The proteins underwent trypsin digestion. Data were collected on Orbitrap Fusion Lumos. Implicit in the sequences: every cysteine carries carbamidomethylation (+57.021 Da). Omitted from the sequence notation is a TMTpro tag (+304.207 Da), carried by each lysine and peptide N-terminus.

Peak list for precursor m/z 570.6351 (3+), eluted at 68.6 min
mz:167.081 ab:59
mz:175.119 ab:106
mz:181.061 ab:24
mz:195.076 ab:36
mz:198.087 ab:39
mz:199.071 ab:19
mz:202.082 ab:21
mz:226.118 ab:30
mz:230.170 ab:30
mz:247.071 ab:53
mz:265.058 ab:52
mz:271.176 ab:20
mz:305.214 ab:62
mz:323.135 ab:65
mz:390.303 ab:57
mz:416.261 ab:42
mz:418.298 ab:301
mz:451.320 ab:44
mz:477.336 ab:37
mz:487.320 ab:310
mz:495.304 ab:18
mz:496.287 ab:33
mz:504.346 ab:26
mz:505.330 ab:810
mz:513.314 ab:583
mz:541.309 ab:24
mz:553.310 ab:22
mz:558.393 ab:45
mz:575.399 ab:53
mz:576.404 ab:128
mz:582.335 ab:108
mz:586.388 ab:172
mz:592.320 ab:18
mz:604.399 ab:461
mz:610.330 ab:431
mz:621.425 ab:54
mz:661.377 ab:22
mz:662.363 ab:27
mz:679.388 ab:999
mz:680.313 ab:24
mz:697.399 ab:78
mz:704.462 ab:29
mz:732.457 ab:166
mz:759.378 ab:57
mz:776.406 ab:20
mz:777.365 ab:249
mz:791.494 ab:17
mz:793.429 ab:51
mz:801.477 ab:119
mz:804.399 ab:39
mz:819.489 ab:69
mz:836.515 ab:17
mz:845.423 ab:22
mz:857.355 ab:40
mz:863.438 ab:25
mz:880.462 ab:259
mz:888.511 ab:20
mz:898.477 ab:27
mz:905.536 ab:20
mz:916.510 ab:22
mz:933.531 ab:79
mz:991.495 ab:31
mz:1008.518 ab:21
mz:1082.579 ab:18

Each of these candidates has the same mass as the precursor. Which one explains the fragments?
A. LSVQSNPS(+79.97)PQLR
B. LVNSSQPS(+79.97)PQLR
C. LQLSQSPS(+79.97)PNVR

Option A. How many b and y ions match? 11 for A, 7 for B and 2 for C.

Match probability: 99%
Peak assignments: 175.119 (y1), 202.082 (SN internal), 226.118 (PQ internal), 265.058 (PS(+79.97) internal), 271.176 (y2-NH3), 305.214 (whole tag), 390.303 (a1), 416.261 (y3), 418.298 (b1), 477.336 (a2), 487.320 (b2-H2O), 495.304 (y4-H2O), 496.287 (y4-NH3), 505.330 (b2), 513.314 (y4), 576.404 (a3), 582.335 (y5-H3PO4), 586.388 (b3-H2O), 604.399 (b3), 679.388 (y6-H3PO4), 680.313 (y5), 704.462 (a4), 732.457 (b4), 777.365 (y6), 791.494 (a5), 793.429 (y7-H3PO4), 801.477 (b5-H2O), 819.489 (b5), 880.462 (y8-H3PO4), 905.536 (a6), 916.510 (b6-NH3), 933.531 (b6), 1008.518 (y9-H3PO4)